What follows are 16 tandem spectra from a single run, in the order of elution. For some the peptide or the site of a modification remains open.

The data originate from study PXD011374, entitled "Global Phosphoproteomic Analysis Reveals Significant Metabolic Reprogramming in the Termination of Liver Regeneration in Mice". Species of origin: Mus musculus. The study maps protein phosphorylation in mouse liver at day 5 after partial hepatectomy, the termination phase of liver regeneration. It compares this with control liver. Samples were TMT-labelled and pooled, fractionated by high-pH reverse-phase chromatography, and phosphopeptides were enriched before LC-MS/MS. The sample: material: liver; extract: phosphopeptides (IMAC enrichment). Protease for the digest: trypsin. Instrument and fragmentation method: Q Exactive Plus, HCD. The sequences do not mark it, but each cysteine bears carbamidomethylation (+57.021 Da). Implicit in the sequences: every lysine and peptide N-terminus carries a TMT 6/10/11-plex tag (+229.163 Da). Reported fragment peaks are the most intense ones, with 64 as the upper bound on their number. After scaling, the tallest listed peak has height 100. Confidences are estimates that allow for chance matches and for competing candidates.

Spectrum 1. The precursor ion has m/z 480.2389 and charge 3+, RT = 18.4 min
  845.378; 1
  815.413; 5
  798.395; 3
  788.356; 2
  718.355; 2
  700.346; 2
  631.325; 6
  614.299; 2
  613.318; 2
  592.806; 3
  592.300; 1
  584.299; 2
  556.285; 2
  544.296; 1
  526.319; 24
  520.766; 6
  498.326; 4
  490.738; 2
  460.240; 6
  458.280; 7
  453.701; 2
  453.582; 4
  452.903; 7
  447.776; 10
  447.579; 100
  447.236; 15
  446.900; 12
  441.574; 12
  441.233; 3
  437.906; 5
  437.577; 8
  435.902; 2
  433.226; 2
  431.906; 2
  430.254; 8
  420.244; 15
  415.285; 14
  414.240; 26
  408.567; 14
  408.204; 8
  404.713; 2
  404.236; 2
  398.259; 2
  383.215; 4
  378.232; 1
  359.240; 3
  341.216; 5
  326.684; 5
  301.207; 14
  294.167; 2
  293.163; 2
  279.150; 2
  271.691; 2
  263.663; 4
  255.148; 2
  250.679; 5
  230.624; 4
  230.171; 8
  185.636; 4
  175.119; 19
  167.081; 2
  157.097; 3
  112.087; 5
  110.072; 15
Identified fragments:
mz,ion
175.12,y(1)
301.21,b(1)
398.26,b(2)
526.32,b(3)
544.30,y(5)-H3PO4
631.33,y(6)-H3PO4
718.36,y(7)-H3PO4
815.41,y(8)-H3PO4
408.20,y(8)-H3PO4++
520.77,y(10)-H3PO4++
498.33,a(3)
447.58,p-H3PO4+++
112.09,Imm-R-NH3
230.17,whole tag
Possible sequences:
1. APQPSSSGS(ph)RR (45%)
2. APQPSSS(ph)GSRR (35%)
3. APQPSS(ph)SGSRR (10%)
The site of the modification is ambiguous.

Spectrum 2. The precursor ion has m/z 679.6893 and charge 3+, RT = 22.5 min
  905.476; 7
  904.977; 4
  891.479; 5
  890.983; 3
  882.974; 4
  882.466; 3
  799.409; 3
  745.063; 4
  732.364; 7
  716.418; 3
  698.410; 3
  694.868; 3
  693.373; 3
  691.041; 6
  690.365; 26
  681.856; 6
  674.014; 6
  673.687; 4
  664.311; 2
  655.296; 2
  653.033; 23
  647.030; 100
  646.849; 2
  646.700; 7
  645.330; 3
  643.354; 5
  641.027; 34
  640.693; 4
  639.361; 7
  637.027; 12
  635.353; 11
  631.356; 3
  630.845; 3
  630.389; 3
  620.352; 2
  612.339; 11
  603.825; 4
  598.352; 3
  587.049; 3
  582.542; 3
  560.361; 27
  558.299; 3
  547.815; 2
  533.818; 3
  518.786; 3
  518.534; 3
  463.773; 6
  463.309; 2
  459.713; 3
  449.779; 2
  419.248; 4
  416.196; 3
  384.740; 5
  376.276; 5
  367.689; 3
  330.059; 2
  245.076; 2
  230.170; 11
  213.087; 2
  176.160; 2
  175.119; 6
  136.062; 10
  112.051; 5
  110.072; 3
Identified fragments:
mz,ion
376.28,y(1)
463.31,y(2)
560.36,y(3)
384.74,b(4)++
463.77,b(6)++
547.82,b(8)++
612.34,b(9)++
716.42,y(5)-H3PO4
419.25,b(5)-H2O++
603.83,b(9)-NH3++
646.85,b(10)-H2O++
690.37,b(11)-H3PO4++
647.03,p-H3PO4+++
673.69,p-H2O+++
674.01,p-NH3+++
230.17,whole tag
Possible sequences:
1. RRPESAPAESS(ph)PSK (60%)
2. RRPESAPAES(ph)SPSK (40%)
The site of the modification is ambiguous.

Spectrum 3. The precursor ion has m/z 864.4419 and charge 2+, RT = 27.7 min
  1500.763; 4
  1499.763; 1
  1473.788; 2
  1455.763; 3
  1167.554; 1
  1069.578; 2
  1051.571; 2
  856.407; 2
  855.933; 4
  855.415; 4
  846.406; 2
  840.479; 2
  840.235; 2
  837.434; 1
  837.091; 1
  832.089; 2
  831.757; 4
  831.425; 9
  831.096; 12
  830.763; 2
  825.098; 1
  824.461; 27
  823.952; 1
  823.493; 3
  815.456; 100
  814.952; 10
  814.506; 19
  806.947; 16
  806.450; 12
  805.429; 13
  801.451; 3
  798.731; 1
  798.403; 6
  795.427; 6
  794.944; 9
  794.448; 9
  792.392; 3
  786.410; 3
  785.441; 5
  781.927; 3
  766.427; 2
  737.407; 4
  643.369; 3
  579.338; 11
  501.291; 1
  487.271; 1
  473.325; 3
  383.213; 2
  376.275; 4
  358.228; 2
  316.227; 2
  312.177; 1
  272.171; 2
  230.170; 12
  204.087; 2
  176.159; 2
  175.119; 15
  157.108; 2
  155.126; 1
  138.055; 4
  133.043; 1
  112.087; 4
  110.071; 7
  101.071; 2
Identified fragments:
mz,ion
175.12,y(1)
312.18,y(2)
383.21,y(3)
579.34,y(5)
805.43,y(7)
358.23,b(1)
487.27,b(2)
643.37,b(3)
157.11,y(1)-H2O
1051.57,b(7)-H3PO4
815.46,p-H3PO4++
855.93,p-NH3++
101.07,Imm-Q
110.07,Imm-H
112.09,Imm-R-NH3
230.17,whole tag
Possible sequences:
1. QERLS(ph)PEPVAHR (99%)
Matched intensity: 45%; Residues whose order the peaks leave open: L4-S5, P6-E7, P8-V9

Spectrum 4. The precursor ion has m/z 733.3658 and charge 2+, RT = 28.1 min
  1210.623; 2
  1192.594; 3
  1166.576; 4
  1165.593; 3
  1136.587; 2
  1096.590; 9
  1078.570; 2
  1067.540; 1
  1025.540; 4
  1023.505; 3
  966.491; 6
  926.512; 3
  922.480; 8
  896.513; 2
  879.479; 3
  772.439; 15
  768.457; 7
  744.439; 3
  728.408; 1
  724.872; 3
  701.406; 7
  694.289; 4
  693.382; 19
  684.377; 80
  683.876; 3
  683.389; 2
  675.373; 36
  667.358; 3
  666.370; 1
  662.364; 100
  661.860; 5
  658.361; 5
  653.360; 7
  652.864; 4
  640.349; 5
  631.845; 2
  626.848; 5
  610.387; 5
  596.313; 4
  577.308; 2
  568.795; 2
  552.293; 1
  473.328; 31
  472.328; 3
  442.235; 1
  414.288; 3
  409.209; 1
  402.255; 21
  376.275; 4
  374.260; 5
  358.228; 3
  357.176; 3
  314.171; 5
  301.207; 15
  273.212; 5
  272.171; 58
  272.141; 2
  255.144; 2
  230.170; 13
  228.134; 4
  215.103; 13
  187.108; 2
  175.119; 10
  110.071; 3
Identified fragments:
mz,ion
175.12,y(1)
272.17,y(2)
694.29,y(6)
301.21,b(1)
402.26,b(2)
701.41,b(5)
772.44,b(6)
926.51,b(8)
255.14,y(2)-NH3
596.31,y(6)-H3PO4
667.36,y(7)-H3PO4
966.49,y(10)-H3PO4
1067.54,y(11)-H3PO4
683.39,b(5)-H2O
1096.59,b(10)-H3PO4
273.21,a(1)
374.26,a(2)
684.38,p-H3PO4++
230.17,whole tag
Possible sequences:
1. ATPTTAPGTS(ph)PR (98%)
Matched intensity: 45%; Residues whose order the peaks leave open: P3-T5, P7-G8, T9-S10

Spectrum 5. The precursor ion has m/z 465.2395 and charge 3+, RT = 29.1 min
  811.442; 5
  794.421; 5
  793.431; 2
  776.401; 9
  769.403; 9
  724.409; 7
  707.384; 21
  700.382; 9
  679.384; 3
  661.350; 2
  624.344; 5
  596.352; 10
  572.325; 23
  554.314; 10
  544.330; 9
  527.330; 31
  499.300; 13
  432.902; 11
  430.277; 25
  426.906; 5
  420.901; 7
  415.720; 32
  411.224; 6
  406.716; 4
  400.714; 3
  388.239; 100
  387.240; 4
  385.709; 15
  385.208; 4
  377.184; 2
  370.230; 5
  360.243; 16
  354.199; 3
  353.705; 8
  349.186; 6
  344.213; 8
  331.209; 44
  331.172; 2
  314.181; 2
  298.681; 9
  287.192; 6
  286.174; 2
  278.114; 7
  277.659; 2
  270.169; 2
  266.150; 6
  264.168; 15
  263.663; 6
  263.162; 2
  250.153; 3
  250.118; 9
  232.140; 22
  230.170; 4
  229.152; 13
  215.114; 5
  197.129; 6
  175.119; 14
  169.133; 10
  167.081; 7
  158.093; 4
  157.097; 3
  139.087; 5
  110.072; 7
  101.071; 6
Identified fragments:
mz,ion
175.12,y(1)
232.14,y(2)
331.21,y(3)
430.28,y(4)
527.33,y(5)
264.17,y(5)++
287.19,b(1)
388.24,b(2)
572.33,b(4)
700.38,b(5)
158.09,y(1)-NH3
215.11,y(2)-NH3
314.18,y(3)-NH3
596.35,y(6)-H3PO4
298.68,y(6)-H3PO4++
724.41,y(7)-H3PO4
811.44,y(8)-H3PO4
370.23,b(2)-H2O
554.31,b(4)-H2O
769.40,b(6)-H3PO4
360.24,a(2)
544.33,a(4)
157.10,int VG
169.13,int PV-CO
197.13,int PV
101.07,Imm-Q
230.17,whole tag
Possible sequences:
1. GTPSQS(ph)PVVGR (99%)
Matched intensity: 62%; Residues whose order the peaks leave open: P3-S4

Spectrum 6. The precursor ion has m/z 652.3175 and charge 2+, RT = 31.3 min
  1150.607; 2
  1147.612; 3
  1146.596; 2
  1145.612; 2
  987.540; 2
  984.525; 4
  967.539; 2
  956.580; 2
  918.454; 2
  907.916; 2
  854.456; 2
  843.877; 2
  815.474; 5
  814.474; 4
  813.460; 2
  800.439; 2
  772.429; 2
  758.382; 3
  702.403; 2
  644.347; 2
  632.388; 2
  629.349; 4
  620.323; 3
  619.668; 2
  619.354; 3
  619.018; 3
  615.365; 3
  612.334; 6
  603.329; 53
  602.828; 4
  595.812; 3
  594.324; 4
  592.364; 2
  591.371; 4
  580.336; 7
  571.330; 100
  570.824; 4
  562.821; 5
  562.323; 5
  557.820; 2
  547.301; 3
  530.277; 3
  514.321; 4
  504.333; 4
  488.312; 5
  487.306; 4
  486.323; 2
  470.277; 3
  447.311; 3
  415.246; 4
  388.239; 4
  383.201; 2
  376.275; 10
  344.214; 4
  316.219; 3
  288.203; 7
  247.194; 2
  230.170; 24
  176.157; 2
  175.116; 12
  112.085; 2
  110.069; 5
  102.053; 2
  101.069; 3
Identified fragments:
mz,ion
175.12,y(1)
288.20,y(2)
344.21,b(1)
415.25,b(2)
514.32,b(3)
615.37,b(4)
702.40,b(5)
918.45,b(7)-H3PO4
316.22,a(1)
486.32,a(3)
603.33,p-H3PO4++
230.17,whole tag
Possible sequences:
1. NAVTSM(ox)S(ph)IR (80%)
2. NAVTS(ph)M(ox)SIR (15%)
The site of the modification is ambiguous.
Probable co-eluting peptide: NADVELQQR (2+, m/z 651.36): b(3) 530.28, b(4) 629.35, b(5) 758.38, y(6) 772.43

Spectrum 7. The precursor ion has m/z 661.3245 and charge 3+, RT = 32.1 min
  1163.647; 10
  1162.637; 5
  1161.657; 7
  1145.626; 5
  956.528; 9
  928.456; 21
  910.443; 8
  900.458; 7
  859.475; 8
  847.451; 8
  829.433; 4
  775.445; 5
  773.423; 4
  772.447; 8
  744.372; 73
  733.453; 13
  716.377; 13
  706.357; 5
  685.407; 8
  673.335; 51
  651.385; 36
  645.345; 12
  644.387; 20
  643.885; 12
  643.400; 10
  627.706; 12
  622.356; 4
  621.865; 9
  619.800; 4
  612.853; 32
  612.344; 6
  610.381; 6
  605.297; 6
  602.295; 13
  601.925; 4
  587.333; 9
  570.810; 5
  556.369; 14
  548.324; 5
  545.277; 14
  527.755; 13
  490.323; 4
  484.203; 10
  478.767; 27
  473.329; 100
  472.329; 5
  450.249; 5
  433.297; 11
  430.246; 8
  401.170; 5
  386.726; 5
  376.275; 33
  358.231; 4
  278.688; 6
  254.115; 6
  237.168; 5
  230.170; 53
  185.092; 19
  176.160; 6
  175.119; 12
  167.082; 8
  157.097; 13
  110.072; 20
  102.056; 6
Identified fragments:
mz,ion
376.28,y(1)
473.33,y(2)
237.17,y(2)++
527.76,y(7)++
619.80,y(9)++
430.25,b(2)
545.28,b(3)
602.30,b(4)
673.34,b(5)
744.37,b(6)
928.46,b(8)
556.37,y(3)-H3PO4
278.69,y(3)-H3PO4++
685.41,y(4)-H3PO4
772.45,y(5)-H3PO4
386.73,y(5)-H3PO4++
859.48,y(6)-H3PO4
956.53,y(7)-H3PO4
478.77,y(7)-H3PO4++
570.81,y(9)-H3PO4++
910.44,b(8)-H2O
645.35,a(5)
716.38,a(6)
900.46,a(8)
157.10,int PS-CO
167.08,int PS-H2O
185.09,int PS
401.17,int PSSE
102.06,Imm-E
230.17,whole tag
Possible sequences:
1. AEDGAAPSPSSET(ph)PK (98%)
Matched intensity: 64%; Residues whose order the peaks leave open: A1-E2, P7-S8, P9-T13

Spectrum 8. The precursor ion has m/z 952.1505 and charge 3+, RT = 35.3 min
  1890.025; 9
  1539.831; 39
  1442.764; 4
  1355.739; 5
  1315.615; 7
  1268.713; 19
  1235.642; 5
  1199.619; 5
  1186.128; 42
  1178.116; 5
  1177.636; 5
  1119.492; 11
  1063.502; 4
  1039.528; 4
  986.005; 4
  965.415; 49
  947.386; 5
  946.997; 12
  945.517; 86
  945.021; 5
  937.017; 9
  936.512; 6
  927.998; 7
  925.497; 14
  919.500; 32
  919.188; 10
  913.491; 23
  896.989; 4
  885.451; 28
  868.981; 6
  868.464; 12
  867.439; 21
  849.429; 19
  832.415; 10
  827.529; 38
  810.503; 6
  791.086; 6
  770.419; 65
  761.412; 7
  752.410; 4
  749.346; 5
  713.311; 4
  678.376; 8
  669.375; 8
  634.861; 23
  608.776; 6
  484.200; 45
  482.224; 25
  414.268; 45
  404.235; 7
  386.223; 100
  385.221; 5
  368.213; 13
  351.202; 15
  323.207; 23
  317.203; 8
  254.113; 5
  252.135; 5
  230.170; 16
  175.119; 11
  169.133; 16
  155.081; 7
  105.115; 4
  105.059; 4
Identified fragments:
mz,ion
175.12,y(1)
827.53,y(5)
414.27,y(5)++
1268.71,y(9)
634.86,y(9)++
1355.74,y(10)
678.38,y(10)++
1539.83,y(12)
770.42,y(12)++
896.99,y(15)++
1890.03,y(16)
945.52,y(16)++
1186.13,y(21)++
791.09,y(21)+++
317.20,b(1)
484.20,b(2)
749.35,b(5)
965.42,b(7)
1119.49,b(9)
1315.62,b(11)
810.50,y(5)-NH3
669.38,y(10)-H2O++
761.41,y(12)-H2O++
936.51,y(16)-H2O++
386.22,b(2)-H3PO4
752.41,b(6)-H3PO4
867.44,b(7)-H3PO4
919.50,p-H3PO4+++
155.08,int PG
252.14,int PGP
351.20,int PGPV
482.22,int PPATD
230.17,whole tag
937.02,y(16)-H2O++ M+1
Possible sequences:
1. SS(ph)PPATDPGPVPSSPSQEPPTKR (95%)
Matched intensity: 74%; Residues whose order the peaks leave open: P3-A5, T6-D7, P10-V11, P12-S13, P15-E18, P19-K22

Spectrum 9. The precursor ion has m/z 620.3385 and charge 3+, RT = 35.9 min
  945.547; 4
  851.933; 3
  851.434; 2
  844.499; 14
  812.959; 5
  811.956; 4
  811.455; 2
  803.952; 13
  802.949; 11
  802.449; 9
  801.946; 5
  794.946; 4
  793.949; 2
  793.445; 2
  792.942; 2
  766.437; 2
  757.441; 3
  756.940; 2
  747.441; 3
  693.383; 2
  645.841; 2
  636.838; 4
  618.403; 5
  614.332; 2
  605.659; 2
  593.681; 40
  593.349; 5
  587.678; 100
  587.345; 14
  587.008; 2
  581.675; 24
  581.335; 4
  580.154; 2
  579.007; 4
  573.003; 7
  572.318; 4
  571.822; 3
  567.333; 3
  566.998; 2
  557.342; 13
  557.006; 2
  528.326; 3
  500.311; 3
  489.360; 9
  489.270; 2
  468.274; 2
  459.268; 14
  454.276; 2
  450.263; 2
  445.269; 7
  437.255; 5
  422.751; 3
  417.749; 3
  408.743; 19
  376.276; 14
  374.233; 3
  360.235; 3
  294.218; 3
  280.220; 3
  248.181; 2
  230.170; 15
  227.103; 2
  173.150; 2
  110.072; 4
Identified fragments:
mz,ion
376.28,y(1)
489.36,y(2)
618.40,y(3)
747.44,y(4)
844.50,y(5)
422.75,y(5)++
945.55,y(6)
294.22,b(1)++
374.23,b(2)++
408.74,b(3)-H3PO4++
459.27,b(4)-H3PO4++
572.32,b(6)-H3PO4++
636.84,b(7)-H3PO4++
693.38,b(8)-H3PO4++
587.68,p-H3PO4+++
614.33,p-H2O+++
227.10,int PE
230.17,whole tag
Possible sequences:
1. KCS(ph)TPEEIK (85%)
2. KCST(ph)PEEIK (10%)
The site of the modification is ambiguous.
Matched intensity: 48%; Residues whose order the peaks leave open: none

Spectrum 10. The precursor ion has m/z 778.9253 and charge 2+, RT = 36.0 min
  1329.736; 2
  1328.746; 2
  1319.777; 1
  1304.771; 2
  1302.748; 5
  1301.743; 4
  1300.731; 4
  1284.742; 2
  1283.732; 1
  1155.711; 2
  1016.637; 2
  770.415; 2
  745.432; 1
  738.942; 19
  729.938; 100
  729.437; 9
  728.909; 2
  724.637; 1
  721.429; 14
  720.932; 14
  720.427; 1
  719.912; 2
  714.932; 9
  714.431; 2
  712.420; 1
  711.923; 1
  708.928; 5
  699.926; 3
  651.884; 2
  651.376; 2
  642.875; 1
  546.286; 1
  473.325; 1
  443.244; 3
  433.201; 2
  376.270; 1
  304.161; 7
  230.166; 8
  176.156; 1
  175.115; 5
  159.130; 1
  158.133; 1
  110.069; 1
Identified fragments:
mz,ion
304.16,y(2)
433.20,y(3)
546.29,y(4)
1016.64,y(6)
443.24,b(3)-H3PO4
1155.71,b(7)-H3PO4
1284.74,b(8)-H3PO4
642.88,b(8)-H3PO4++
729.94,p-H3PO4++
770.42,p-NH3++
729.44,int KIEE
Possible sequences:
1. GSS(ph)LKIEER (55%)
2. GS(ph)SLKIEER (40%)
The site of the modification is ambiguous.

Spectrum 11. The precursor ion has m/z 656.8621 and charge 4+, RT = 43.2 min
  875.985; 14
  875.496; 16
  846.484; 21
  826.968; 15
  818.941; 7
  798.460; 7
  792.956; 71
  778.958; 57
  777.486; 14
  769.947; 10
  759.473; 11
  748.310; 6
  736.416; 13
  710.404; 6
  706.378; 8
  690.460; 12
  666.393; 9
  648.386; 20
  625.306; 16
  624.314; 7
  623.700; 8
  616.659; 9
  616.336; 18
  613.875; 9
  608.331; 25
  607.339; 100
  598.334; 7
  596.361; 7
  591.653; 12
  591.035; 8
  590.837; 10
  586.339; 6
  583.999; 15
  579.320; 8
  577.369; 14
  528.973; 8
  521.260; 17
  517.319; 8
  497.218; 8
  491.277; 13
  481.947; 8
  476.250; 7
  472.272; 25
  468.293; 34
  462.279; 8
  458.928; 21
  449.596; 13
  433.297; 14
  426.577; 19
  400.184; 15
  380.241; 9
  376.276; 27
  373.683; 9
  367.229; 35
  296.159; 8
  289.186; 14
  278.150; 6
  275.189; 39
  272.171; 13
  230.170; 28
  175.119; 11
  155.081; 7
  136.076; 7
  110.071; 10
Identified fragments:
mz,ion
376.28,y(1)
706.38,y(11)++
818.94,y(13)++
616.66,y(16)+++
367.23,b(1)
577.37,b(3)
289.19,b(3)++
690.46,b(4)
777.49,b(5)
607.34,b(10)++
613.88,y(10)-H3PO4++
769.95,y(13)-H3PO4++
798.46,y(14)-H3PO4++
826.97,y(15)-H3PO4++
875.50,y(16)-H3PO4++
759.47,b(5)-H2O
380.24,b(5)-H2O++
598.33,b(10)-H2O++
110.07,Imm-H
230.17,whole tag
Possible sequences:
1. HPLLSPGGPQSPLRGS(ph)TGSLK (35%)
2. HPLLSPGGPQSPLRGST(ph)GSLK (20%)
3. HPLLSPGGPQSPLRGSTGS(ph)LK (20%)
4. HPLLSPGGPQS(ph)PLRGSTGSLK (15%)
The site of the modification is ambiguous.

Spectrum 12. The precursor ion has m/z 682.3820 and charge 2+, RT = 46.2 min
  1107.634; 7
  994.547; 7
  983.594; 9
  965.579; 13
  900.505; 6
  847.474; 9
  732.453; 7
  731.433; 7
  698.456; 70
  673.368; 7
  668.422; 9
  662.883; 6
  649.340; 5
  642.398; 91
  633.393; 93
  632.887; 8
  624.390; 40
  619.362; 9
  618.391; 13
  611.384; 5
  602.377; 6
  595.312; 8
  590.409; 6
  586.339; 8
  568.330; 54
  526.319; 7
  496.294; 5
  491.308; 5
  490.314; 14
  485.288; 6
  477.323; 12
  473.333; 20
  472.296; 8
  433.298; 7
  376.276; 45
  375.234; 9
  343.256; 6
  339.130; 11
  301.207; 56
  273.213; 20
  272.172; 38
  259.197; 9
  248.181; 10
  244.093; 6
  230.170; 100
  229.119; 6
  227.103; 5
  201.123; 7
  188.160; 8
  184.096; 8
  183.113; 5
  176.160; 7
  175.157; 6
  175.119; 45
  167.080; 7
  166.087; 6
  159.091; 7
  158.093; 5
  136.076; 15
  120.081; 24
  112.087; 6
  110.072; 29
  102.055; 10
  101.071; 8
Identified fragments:
mz,ion
175.12,y(1)
375.23,y(3)
698.46,y(6)
301.21,b(1)
485.29,b(3)
158.09,y(1)-NH3
965.58,y(9)-H3PO4
568.33,b(4)-H3PO4
273.21,a(1)
633.39,p-H3PO4++
112.09,Imm-R-NH3
230.17,whole tag
Possible sequences:
1. APST(ph)PLLTVR (95%)
Matched intensity: 43%; Residues whose order the peaks leave open: P2-S3, P5-L7, T8-V9

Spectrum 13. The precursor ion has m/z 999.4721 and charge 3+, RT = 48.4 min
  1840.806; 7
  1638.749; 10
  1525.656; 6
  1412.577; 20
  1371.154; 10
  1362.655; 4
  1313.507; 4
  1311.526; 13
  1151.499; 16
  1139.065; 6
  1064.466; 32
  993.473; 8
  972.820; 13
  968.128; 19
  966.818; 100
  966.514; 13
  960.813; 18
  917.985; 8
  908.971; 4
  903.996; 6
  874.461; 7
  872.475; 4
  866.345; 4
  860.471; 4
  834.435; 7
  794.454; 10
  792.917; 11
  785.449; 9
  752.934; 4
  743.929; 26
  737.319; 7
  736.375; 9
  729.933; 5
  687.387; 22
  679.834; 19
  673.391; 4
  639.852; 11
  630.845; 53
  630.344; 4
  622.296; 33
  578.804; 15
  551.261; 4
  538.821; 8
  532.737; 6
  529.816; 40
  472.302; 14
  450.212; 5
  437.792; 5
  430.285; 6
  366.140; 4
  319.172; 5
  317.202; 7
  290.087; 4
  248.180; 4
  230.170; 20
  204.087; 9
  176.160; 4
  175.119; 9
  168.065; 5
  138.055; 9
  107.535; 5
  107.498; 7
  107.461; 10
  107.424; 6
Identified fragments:
mz,ion
175.12,y(1)
319.17,y(3)
450.21,y(4)
551.26,y(5)
622.30,y(6)
737.32,y(7)
1064.47,y(10)
532.74,y(10)++
1151.50,y(11)
1311.53,y(12)
1412.58,y(13)
1525.66,y(14)
1638.75,y(15)
1840.81,y(17)
317.20,b(1)
430.29,b(2)
437.79,b(4)++
578.80,b(6)++
679.83,b(8)++
736.38,b(9)++
792.92,b(10)++
472.30,b(5)-H3PO4++
529.82,b(6)-H3PO4++
630.85,b(8)-H3PO4++
687.39,b(9)-H3PO4++
743.93,b(10)-H3PO4++
794.45,b(11)-H3PO4++
834.44,b(11)-H2O++
874.46,b(12)-H3PO4++
917.99,b(13)-H3PO4++
966.51,b(14)-H3PO4++
1139.07,b(17)-H3PO4++
1362.66,b(22)-H3PO4++
966.82,p-H3PO4+++
993.47,p-H2O+++
230.17,whole tag
Possible sequences:
1. SLSKS(ph)DSDLLTCSPTEDATMGSR (95%)
Matched intensity: 75%; Residues whose order the peaks leave open: S3-K4, S5-D6, S7-D8, P14-E16, G21-S22

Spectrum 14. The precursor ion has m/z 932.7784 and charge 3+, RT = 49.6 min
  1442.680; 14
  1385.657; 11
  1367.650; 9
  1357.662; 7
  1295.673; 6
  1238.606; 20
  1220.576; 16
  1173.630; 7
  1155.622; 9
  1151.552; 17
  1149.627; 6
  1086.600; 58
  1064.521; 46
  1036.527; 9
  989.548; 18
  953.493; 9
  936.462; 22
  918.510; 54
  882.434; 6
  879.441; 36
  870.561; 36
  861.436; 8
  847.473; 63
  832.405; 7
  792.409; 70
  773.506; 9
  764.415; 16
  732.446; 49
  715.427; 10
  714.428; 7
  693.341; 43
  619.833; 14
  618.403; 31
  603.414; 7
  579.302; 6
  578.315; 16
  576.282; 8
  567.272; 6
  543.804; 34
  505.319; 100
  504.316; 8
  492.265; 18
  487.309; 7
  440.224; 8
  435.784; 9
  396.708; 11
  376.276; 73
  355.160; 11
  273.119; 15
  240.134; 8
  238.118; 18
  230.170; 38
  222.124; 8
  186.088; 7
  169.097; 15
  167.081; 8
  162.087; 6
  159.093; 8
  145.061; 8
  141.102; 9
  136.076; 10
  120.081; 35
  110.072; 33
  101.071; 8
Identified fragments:
mz,ion
376.28,y(1)
505.32,y(2)
618.40,y(3)
732.45,y(4)
847.47,y(5)
918.51,y(6)
989.55,y(7)
1086.60,y(8)
543.80,y(8)++
492.27,b(2)
579.30,b(3)
693.34,b(4)
792.41,b(5)
879.44,b(6)
936.46,b(7)
1064.52,b(8)
1151.55,b(9)
1385.66,b(11)
1442.68,b(12)
487.31,y(2)-H2O
1155.62,y(9)-H3PO4
578.32,y(9)-H3PO4++
861.44,b(6)-H2O
1220.58,b(10)-H2O
1367.65,b(11)-H2O
764.42,a(5)
1036.53,a(8)
1357.66,a(11)
141.10,int PA-CO
145.06,int SG
169.10,int PA
186.09,int GQ
240.13,int PAA
273.12,int SGQ
355.16,int PAAD
101.07,Imm-Q
120.08,Imm-F
230.17,whole tag
Possible sequences:
1. FDSNVSGQSSFGTS(ph)PAADNIEK (95%)
Matched intensity: 78%; Residues whose order the peaks leave open: F1-D2, S10-F11, T13-S14

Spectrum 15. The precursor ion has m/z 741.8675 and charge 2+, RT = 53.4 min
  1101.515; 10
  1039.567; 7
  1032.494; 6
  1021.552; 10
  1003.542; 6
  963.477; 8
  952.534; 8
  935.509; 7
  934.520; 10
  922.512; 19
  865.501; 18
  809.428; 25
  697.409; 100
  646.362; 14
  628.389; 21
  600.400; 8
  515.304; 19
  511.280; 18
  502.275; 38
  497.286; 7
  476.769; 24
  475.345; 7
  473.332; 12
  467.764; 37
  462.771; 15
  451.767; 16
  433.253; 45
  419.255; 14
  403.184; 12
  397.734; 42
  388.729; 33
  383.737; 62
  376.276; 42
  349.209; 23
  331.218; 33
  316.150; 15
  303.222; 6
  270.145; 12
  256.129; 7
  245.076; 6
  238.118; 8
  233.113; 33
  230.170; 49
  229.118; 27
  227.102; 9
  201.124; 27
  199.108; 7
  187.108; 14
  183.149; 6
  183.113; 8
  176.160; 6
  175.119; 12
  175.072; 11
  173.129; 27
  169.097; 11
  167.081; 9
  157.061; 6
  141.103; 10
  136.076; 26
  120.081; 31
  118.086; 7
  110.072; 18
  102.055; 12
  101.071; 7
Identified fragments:
mz,ion
118.09,y(1)
233.11,y(2)
331.22,b(1)
515.30,b(3)
628.39,b(4)
963.48,b(7)
697.41,b(5)-H3PO4
865.50,b(7)-H3PO4
952.53,b(8)-H3PO4
1032.49,b(8)-H2O
1039.57,b(9)-H3PO4
303.22,a(1)
238.12,int PAS-H2O
256.13,int PAS
316.15,int SLD
403.18,int SSLD
230.17,whole tag
Possible sequences:
1. TPSLS(ph)PASSLDV (99%)
Matched intensity: 30%; Residues whose order the peaks leave open: P2-S3, S5-A7, S8-L10

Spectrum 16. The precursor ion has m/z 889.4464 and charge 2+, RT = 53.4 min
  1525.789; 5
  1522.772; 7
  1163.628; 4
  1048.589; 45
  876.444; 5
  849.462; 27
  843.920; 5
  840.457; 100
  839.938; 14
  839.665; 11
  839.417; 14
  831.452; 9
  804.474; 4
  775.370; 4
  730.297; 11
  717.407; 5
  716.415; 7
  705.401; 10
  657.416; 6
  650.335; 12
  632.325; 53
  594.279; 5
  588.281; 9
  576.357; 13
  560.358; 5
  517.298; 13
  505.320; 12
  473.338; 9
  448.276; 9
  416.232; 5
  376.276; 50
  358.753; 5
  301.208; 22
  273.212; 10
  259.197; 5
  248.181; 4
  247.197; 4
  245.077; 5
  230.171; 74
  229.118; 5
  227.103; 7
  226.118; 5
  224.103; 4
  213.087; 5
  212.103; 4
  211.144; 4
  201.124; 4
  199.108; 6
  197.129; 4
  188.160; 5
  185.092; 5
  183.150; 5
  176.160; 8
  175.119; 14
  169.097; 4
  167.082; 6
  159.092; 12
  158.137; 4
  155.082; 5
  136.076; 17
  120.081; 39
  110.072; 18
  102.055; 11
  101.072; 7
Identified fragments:
mz,ion
376.28,y(1)
505.32,y(2)
576.36,y(3)
705.40,y(4)
804.47,y(5)
1048.59,y(7)
1163.63,y(8)
301.21,b(1)
448.28,b(2)
730.30,b(4)
517.30,b(3)-H3PO4
632.33,b(4)-H3PO4
876.44,b(6)-H3PO4
273.21,a(1)
840.46,p-H3PO4++
185.09,int DP-CO
201.12,int VE-CO
213.09,int DP
229.12,int VE
102.06,Imm-E
120.08,Imm-F
230.17,whole tag
Possible sequences:
1. AFS(ph)DPFVEAEK (99%)
Matched intensity: 61%; Residues whose order the peaks leave open: P5-F6